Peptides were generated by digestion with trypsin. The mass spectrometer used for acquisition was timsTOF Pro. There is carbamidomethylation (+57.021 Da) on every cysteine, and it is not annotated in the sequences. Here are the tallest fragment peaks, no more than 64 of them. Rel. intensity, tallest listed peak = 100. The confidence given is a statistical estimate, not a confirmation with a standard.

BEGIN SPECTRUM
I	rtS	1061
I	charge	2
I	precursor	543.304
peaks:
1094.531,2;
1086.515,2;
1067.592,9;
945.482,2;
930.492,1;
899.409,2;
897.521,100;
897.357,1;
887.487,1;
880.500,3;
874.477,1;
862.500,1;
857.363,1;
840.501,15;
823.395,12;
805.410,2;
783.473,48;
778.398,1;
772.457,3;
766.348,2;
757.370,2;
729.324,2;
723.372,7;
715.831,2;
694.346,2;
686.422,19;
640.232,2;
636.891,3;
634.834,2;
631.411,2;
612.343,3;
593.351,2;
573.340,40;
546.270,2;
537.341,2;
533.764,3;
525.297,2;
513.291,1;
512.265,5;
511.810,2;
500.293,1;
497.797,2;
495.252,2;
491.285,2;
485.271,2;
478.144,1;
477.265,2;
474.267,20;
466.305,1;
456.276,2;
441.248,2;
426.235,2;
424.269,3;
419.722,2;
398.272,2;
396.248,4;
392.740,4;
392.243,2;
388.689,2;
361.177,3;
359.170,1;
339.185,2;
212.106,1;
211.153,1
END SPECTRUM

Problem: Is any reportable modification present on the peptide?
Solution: No, none to report.

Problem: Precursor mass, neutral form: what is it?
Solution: From (m/z − 1.00728) × 2 we get 1084.593 Da.

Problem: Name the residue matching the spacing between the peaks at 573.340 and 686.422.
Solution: Measured gap 113.082 versus residue mass 113.084: a match to leucine or isoleucine (L/I).

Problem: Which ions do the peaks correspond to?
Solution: 212.106 (int(GGP)) | 392.243 (y7++) | 474.267 (y4) | 495.252 (b6-H2O) | 573.340 (y5) | 612.343 (b7) | 686.422 (y6) | 783.473 (y7) | 840.501 (y8) | 880.500 (y9-NH3) | 897.521 (y9)

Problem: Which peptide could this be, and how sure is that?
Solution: STGGPIVLGER
Estimated confidence: 99%
Alternative assignments: none found

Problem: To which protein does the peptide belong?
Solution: Dynactin subunit 6 (AM588_10004047, A0A0W8DA57), residues 39 to 49 (not unique: other genes encoding it, 2).

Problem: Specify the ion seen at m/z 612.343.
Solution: m/z 612.343 = b7; the first 7 residues (STGGPIV), charge 1+.

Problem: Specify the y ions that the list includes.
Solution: y4, y5, y6, y7, y8 and y9.

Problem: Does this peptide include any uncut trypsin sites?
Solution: Count: 0.